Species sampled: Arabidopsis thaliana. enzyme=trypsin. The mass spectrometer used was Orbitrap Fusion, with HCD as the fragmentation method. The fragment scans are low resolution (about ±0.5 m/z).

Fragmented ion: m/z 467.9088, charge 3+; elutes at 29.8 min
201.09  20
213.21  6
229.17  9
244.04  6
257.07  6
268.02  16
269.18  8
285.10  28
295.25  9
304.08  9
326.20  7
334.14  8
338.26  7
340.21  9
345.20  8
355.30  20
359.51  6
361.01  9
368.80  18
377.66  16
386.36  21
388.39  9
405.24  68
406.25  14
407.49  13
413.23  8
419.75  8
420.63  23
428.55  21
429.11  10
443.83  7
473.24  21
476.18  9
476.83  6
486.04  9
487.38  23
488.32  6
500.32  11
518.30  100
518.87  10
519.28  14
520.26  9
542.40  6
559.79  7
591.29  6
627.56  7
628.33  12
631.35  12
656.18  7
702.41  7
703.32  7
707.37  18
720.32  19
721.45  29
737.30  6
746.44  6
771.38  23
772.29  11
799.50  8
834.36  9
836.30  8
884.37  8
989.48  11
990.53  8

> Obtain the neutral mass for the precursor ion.
In daltons, 1400.705, from (m/z − 1.00728) × 3.

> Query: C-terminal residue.
Arginine [R].

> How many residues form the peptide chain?
Its length is 11 residues.

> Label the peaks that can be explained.
a2 = 257.07, b2 = 285.10, y2 = 304.08, b6^2 = 386.36, y3 = 405.24, y3 13C = 406.25, b3 = 413.23, y4-H2O = 500.32, y4 = 518.30, b4 = 542.40, y5 = 631.35, b5 = 656.18, y6 = 746.44, b6 = 771.38, b6 13C = 772.29, b7 = 884.37, y8 = 989.48, y8 13C = 990.53

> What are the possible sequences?
FHKENDLLTER
Match confidence: firm

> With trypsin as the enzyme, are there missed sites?
1, after K3.